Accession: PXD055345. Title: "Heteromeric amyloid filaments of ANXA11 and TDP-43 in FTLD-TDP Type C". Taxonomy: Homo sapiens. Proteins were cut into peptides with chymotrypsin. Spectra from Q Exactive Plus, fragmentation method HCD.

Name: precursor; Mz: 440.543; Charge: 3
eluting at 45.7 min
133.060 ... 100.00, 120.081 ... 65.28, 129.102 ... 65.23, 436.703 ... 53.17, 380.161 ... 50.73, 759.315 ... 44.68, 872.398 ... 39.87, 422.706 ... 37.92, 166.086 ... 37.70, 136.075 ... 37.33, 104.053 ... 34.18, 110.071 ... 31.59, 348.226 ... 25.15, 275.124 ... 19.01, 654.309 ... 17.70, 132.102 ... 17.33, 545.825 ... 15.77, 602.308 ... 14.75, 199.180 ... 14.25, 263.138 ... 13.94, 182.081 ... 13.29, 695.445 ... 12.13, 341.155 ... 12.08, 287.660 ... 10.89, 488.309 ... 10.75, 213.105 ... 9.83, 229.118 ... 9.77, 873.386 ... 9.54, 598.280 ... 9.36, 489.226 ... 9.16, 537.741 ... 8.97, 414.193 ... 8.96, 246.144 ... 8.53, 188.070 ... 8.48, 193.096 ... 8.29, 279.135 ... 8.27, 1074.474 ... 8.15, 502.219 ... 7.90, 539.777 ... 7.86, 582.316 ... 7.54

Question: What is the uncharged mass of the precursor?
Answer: That works out to 1318.607 Da: (m/z − 1.00728) × 3.

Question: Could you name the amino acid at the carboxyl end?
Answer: Asparagine, symbol N.

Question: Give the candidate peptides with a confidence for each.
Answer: HHPGTDNIMALN
Confidence: very high
Competing matches: none

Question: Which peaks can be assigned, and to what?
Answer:
ion	m/z
Imm-M	104.05
Imm-H	110.07
y(1)	133.06
y(2)-NH3	229.12
y(2)	246.14
b(2)	275.12
b(7)²⁺	380.16
b(8)²⁺	436.70
b(9)²⁺	502.22
b(10)²⁺	537.74
internal PGTDNI	598.28
b(7)	759.32
b(8)	872.40
b(10)	1074.47

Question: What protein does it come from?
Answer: Cytoplasmic polyadenylation element-binding protein 3 (CPEB3, Q8NE35), residues 396 to 407.

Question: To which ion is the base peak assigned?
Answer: What appears at m/z 133.060 is y(1), namely the last residue (N), charge 1+.